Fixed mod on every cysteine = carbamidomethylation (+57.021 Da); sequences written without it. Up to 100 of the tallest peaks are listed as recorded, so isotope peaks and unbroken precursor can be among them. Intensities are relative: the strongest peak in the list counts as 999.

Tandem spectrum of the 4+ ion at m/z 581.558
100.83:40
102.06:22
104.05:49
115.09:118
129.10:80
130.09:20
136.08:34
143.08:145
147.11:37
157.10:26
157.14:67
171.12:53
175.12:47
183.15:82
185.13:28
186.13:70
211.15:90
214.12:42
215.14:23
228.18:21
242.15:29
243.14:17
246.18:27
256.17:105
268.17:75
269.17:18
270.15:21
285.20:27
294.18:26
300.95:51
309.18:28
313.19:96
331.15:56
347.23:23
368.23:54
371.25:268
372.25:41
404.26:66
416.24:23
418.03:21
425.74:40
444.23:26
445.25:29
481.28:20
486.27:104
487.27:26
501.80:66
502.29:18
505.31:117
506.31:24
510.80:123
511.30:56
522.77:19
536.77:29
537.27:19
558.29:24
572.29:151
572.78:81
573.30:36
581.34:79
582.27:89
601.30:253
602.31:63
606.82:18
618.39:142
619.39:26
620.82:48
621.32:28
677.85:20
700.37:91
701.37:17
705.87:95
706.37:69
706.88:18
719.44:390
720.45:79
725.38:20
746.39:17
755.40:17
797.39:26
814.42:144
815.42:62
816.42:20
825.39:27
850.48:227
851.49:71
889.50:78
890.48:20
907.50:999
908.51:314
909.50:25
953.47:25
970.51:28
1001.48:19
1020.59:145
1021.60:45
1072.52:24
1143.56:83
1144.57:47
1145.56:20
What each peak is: 175.12 y1; 371.25 y3; 186.13 y3++; 486.27 y4; 601.30 y5; 700.37 y6; 814.42 y7; 970.51 y9; 1072.52 b9; 536.77 b9++; 1143.56 b10; 572.29 b10++; 620.82 b11++; 705.87 b13++; 755.40 b14++; 797.39 y7-NH3; 268.17 PIG internal; 481.28 PIGVN internal; 102.06 E immonium; 269.17 PIG internal isotope; 372.25 y3 isotope; 487.27 y4 isotope; 537.27 b9++ isotope; 602.31 y5 isotope; 621.32 b11++ isotope; 706.37 b13++ isotope; 706.88 b13++ 2nd isotope; 815.42 y7 isotope; 816.42 y7 2nd isotope; 1144.57 b10 isotope; 1145.56 b10 2nd isotope
Putative peptide: DKEKEEELAAPIGVNVDDPVR
Certainty: 99%
Chemical formula: C99H163N27O37
Calculated mass: 2322.1703 Da
Matched intensity: 28%
Bond coverage: 11 of 20
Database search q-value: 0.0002
Measured neutral mass: 2322.203 Da
Order taken from the database: D1-A9, P19-V20
Likely interfering peptide: AAIGMTLTGTVK (2+, m/z 581.84): 143.08 b2; 147.11 y1; 246.18 y2; 256.17 b3; 313.19 b4; 347.23 y3; 404.26 y4; 505.31 y5; 618.39 y6; 719.44 y7; 850.48 y8; 907.50 y9; 1020.59 y10

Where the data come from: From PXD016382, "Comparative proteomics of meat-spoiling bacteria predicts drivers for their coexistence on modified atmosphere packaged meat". Sample conditions: material: bacterial cells; medium: meat simulation medium; time: exponential growth phase. Proteolysis was carried out with trypsin. Fragmentation: HCD; instrument: Q Exactive HF-X.